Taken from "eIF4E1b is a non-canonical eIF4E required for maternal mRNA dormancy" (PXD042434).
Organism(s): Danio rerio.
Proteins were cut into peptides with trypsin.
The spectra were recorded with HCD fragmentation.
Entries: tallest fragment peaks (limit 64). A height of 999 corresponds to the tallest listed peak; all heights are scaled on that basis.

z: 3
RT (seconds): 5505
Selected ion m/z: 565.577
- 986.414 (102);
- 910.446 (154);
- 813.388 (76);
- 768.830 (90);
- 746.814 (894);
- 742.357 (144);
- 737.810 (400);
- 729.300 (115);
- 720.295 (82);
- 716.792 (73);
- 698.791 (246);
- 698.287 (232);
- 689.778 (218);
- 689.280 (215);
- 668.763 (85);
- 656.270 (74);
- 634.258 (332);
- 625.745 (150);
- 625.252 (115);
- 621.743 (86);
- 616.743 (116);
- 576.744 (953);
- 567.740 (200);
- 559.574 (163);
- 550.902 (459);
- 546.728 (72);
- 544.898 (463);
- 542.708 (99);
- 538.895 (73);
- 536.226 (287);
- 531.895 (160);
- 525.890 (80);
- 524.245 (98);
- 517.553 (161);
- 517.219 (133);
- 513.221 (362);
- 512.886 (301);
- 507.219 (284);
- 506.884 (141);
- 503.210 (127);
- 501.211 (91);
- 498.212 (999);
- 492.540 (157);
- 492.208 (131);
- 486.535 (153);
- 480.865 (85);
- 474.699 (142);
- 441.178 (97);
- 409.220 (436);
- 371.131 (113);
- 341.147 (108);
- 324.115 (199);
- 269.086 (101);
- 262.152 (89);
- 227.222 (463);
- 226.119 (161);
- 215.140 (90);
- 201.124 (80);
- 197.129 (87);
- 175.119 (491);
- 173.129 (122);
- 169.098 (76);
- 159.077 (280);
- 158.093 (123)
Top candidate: GTPQDFTPAFADFSR + a calcium ion in place of two protons (+37.947 Da) (site open)
Chance of being right: 0.90
From protein: Eukaryotic translation initiation factor 4 gamma 3 isoform X1 (eif4g3a, A0A8M3BDQ6); Residues: 803-817; Taxon: Danio rerio
Peaks accounted for: 158.093 is y1-NH3; 159.077 is b2; 175.119 is y1; 262.152 is y2; 409.220 is y3; 507.219 is y4-NH3; 512.886 is y13(3+); 513.221 is y13(3+)+i; 524.245 is y4; 559.574 is precursor-H2O(3+); 656.270 is y11(2+); 720.295 is y12(2+); 742.357 is y6; 768.830 is y13(2+); 813.388 is y7; 910.446 is y8